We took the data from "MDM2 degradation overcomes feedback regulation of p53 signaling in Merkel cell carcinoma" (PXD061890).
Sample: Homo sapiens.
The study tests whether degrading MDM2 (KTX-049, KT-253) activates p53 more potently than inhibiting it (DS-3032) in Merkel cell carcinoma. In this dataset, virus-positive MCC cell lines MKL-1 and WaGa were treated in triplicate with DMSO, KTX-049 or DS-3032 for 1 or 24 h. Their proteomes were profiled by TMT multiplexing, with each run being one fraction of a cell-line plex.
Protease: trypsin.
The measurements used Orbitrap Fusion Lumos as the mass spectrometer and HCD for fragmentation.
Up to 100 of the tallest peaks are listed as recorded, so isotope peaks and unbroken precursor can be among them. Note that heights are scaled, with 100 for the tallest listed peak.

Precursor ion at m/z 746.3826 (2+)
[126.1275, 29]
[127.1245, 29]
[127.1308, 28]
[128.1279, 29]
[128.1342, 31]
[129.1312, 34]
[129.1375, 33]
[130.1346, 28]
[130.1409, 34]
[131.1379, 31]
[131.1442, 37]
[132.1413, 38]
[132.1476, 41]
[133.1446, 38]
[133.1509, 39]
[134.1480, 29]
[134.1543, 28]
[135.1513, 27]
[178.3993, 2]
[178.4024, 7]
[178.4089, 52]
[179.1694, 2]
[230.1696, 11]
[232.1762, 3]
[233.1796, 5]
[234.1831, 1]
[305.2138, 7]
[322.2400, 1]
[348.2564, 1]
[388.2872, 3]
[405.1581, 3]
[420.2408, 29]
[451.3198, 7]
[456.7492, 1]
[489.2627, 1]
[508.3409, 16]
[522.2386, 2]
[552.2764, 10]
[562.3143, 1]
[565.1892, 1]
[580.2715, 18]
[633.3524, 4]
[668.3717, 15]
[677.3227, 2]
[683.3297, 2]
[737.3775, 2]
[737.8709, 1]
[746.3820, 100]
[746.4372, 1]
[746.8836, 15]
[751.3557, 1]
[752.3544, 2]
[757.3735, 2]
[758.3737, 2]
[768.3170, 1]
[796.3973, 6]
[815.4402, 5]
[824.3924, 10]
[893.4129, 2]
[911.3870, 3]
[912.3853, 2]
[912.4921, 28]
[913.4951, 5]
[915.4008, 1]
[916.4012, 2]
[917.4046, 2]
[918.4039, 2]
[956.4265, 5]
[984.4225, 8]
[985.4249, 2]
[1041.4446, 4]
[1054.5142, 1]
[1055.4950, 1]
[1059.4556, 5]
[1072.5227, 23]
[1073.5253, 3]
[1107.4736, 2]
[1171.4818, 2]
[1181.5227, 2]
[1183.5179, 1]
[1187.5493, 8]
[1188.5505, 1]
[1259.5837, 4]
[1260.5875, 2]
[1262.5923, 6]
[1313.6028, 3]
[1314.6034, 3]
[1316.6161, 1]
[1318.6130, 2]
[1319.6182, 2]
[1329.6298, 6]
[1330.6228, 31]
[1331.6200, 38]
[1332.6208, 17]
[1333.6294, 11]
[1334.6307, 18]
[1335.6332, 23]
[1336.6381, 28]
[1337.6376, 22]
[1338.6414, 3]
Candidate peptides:
1) (+304.21)-DC(+57.02)PFC(+57.02)GK(+304.21)	99%
Monoisotopic mass: 1490.7507 Da
Precursor error: -0.0 ppm
Matched intensity: 71%
Bonds covered: 6 of 6
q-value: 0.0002
Protein: Zinc finger protein 219 (ZNF219, Q9P2Y4)
Precursor neutral mass: 1490.751 Da
Residues whose order the peaks leave open: none
Fragment assignments:
451.3198  y1
508.3409  y2
668.3717  y3
815.4402  y4
912.4921  y5
456.7492  y5++
1072.5227  y6
420.2408  b1
580.2715  b2
677.3227  b3
824.3924  b4
984.4225  b5
1041.4446  b6
1055.4950  y6-NH3
552.2764  a2
796.3973  a4
956.4265  a5
737.3775  p-H2O++
746.3820  p++
405.1581  internal-C(+57.02)PF
565.1892  internal-C(+57.02)PFC(+57.02)
305.2138  intact tag
126.1275  reporter ion
127.1245  reporter ion
127.1308  reporter ion
128.1279  reporter ion
128.1342  reporter ion
129.1312  reporter ion
129.1375  reporter ion
130.1346  reporter ion
130.1409  reporter ion
131.1379  reporter ion
131.1442  reporter ion
132.1413  reporter ion
132.1476  reporter ion
133.1446  reporter ion
133.1509  reporter ion
134.1480  reporter ion
134.1543  reporter ion
135.1513  reporter ion
746.8836  p++ isotope
913.4951  y5 isotope
985.4249  b5 isotope
1073.5253  y6 isotope